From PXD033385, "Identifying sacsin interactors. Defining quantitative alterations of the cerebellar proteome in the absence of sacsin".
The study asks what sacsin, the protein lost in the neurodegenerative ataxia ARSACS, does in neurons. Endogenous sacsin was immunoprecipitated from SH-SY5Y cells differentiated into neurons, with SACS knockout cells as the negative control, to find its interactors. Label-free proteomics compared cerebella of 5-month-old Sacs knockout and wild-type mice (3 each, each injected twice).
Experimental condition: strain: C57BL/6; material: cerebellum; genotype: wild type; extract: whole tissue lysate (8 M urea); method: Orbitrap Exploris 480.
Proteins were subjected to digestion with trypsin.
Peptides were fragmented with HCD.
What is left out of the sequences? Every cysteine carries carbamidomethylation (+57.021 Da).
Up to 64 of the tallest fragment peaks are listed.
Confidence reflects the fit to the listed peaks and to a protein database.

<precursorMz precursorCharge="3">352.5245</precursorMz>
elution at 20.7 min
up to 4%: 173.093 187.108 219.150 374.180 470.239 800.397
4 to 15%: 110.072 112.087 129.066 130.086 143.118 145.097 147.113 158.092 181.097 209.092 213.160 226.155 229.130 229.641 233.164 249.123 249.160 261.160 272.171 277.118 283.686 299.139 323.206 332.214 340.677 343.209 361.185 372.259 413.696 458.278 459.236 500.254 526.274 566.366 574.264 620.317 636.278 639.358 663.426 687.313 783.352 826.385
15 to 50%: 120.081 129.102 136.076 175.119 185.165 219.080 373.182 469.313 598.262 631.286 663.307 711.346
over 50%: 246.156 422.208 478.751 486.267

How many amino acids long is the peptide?
The peptide is 8 residues long.

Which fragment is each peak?
Imm-R-NH3 (112.087), Imm-Y (136.076), y1-NH3 (158.092), y1 (175.119), y3++ (181.097), a2 (185.165), b2 (213.160), y2-NH3 (229.130), y2 (246.156), y5++ (340.677), y3 (361.185), y6-NH3++ (413.696), y6++ (422.208), y7-NH3++ (470.239), y7++ (478.751), y4-NH3 (500.254), internal-YYRD (598.262), y6-NH3 (826.385)

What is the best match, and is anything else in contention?
1. VLYYRDAR, almost certain, 99%

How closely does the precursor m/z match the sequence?
Error -4.1 ppm vs. calculated m/z 352.5259.